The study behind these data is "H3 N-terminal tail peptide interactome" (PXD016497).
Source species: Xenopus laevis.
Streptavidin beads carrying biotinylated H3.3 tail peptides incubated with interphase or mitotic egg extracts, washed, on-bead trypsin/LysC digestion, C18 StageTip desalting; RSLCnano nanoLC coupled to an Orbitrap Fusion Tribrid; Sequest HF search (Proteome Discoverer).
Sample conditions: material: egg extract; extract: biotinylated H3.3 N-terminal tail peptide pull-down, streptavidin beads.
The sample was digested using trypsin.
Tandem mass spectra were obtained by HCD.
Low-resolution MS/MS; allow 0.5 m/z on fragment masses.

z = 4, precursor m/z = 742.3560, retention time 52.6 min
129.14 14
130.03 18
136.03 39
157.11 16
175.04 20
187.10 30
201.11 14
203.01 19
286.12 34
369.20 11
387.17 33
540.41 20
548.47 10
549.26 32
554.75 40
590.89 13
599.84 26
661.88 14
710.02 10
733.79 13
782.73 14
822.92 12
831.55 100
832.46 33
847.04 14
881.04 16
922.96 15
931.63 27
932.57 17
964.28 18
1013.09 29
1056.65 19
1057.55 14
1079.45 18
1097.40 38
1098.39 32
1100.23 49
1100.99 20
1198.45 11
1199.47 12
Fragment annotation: {"175.04": "y(1) +R", "1079.45": "y(8)", "540.41": "y(8)++", "661.88": "y(10)++ +KD", "782.73": "y(12)++ +LE", "831.55": "y(13)++ +P", "554.75": "y(13)+++", "881.04": "y(14)++ +V", "1013.09": "y(16)++ +YT", "1056.65": "y(17)++ +S", "1100.23": "y(18)++ +S", "733.79": "y(18)+++", "203.01": "b(2) +TT", "157.11": "y(1)-H2O", "286.12": "y(2)-NH3", "931.63": "y(15)++ or b(24)+++", "136.03": "imm Y"}
Candidate sequences:
1) TTYDSSLSSYTVPLEKDNTEEFRQR (90%)
PTMs: none
Molecular formula: C127H196N34O48
Backbone bonds with an ion: 10 of 24
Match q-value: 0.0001
Species: Xenopus laevis
Neutral mass: 2965.395 Da